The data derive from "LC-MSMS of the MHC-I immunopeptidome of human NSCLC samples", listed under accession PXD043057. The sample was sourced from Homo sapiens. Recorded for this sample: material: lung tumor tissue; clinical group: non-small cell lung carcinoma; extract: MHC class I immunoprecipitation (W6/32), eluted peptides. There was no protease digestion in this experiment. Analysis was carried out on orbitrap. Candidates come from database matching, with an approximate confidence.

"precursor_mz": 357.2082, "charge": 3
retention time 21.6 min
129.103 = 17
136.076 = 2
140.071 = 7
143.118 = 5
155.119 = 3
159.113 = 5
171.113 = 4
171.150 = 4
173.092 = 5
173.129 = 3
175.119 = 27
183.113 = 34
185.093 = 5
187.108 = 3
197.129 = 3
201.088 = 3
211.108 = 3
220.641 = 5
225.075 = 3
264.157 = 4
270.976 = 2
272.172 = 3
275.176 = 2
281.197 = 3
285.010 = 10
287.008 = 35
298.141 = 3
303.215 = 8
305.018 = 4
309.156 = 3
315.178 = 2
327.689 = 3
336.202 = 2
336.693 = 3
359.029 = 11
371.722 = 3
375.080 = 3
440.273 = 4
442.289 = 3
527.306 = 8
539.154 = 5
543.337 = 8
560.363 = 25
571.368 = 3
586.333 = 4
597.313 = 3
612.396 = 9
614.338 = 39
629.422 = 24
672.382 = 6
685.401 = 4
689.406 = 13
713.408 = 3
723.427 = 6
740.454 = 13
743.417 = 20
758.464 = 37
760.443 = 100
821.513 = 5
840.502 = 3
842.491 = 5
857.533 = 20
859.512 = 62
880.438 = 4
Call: [-17.0265]-QVVAETRKR (very high)
Modified residues: cyclisation to pyroglutamate on the N-terminus; Monoisotopic mass: 1068.6040 Da; Precursor error: -1.1 ppm; Explained intensity: 50%; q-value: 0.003; Organism: Homo sapiens; Neutral mass: 1068.603 Da; Order not shown by the fragments: Q1-V2, T6-R7
Assigned peaks:
- internal-VA-CO, 143.118
- internal-VA, 171.113
- internal-AE-CO, 173.092
- y1+, 175.119
- a2+, 183.113
- internal-AE, 201.088
- b2+, 211.108
- y4-NH3++, 272.172
- y2+, 303.215
- y5-H2O++, 336.202
- y5-NH3++, 336.693
- y6-H2O++, 371.722
- y3-NH3+, 442.289
- y4-NH3+, 543.337
- y4+, 560.363
- y5-NH3+, 672.382
- y5+, 689.406
- y6-NH3+, 743.417
- y6+, 760.443
- y7-NH3+, 842.491
- y7+, 859.512